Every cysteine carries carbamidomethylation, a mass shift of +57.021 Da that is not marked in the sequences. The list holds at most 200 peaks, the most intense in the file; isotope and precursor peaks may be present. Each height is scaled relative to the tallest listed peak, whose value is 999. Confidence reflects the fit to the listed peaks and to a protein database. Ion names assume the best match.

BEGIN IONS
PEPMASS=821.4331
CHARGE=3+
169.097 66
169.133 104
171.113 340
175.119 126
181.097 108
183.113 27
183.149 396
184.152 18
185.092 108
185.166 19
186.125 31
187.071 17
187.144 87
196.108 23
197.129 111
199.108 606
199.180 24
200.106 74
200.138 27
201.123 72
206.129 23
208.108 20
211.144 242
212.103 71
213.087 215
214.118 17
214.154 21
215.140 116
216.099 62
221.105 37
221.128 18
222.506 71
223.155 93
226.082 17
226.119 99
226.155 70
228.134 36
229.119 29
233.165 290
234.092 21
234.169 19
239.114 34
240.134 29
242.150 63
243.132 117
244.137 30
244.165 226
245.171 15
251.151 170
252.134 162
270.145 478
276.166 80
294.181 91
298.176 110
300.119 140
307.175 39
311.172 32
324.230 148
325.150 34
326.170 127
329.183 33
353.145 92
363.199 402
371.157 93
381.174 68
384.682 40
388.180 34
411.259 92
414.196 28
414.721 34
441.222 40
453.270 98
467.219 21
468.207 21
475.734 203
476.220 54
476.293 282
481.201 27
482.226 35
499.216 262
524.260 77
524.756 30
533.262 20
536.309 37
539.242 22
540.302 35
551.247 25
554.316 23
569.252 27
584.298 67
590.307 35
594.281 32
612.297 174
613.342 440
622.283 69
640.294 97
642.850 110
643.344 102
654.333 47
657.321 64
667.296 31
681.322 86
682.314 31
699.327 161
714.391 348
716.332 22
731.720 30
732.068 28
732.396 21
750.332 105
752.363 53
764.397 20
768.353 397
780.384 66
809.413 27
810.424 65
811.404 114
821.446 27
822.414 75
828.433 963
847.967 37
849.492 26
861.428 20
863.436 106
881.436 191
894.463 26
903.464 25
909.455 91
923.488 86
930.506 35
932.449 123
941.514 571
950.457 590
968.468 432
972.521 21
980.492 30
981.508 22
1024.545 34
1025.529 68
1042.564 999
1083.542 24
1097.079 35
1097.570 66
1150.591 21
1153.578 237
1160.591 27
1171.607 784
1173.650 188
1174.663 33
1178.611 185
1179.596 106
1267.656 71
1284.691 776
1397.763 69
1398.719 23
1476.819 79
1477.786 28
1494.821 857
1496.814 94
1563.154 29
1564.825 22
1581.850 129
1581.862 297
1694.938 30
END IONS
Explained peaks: 175.12: y1, 276.17: y2, 363.20: y3, 613.34: y5, 307.18: y5++, 714.39: y6, 828.43: y7, 414.72: y7++, 941.51: y8, 1042.56: y9, 1171.61: y10, 1284.69: y11, 642.85: y11++, 1397.76: y12, 1494.82: y13, 1581.86: y14, 1694.94: y15, 1097.08: y20++, 731.72: y20+++, 199.11: b2, 270.15: b3, 482.23: b5, 569.25: b6, 640.29: b7, 768.35: b8, 881.44: b9, 968.47: b10, 1178.61: b12, 810.42: y7-H2O, 811.40: y7-NH3, 1024.55: y9-H2O, 1025.53: y9-NH3, 1267.66: y11-NH3, 1476.82: y13-H2O, 1564.83: y14-NH3, 181.10: b2-H2O, 252.13: b3-H2O, 551.25: b6-H2O, 622.28: b7-H2O, 950.46: b10-H2O, 1160.59: b12-H2O, 171.11: a2, 242.15: a3, 612.30: a7, 169.10: internal-PA, 183.11: internal-LS-H2O, 183.15: internal-PI-CO, 185.09: internal-SP, 187.14: internal-TL-CO, 197.13: internal-TL-H2O, 200.14: internal-LN-CO, 201.12: internal-LS, 211.14: internal-PI, 213.09: internal-PD, 215.14: internal-TL, 216.10: internal-NT, 221.11: internal-TH-H2O, 223.16: internal-HL-CO, 228.13: internal-LN, 239.11: internal-TH, 243.13: internal-LE, 251.15: internal-HL, 298.18: internal-LSP, 300.12: internal-PDS, 311.17: internal-QLS-H2O, 324.23: internal-PIL, 329.18: internal-QLS, 371.16: internal-APDS, 411.26: internal-LSPI, 453.27: internal-PILE, 468.21: internal-PAPDS, 499.22: internal-PDSAQ, 554.32: internal-PILET, 184.15: internal-PI-CO isotope, 244.14: internal-LE isotope
Best hit: TPAPDSAQLSPILETLNTHLSTR
Conf.: firm
Other contenders: none close
Modified residues: none; Backbone bonds with an ion: 19 of 22; Measured neutral mass: 2461.277 Da

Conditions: Sample origin: Verticillium dahliae JR2. Sample conditions: strain: JR2; material: mycelium; medium: potato dextrose medium; time: 5 days growth; extract: GFP-Trap pull-down eluate. The digestion used trypsin. Measured on Q Exactive HF. The software merged each recognised isotope cluster into one peak at charge 1.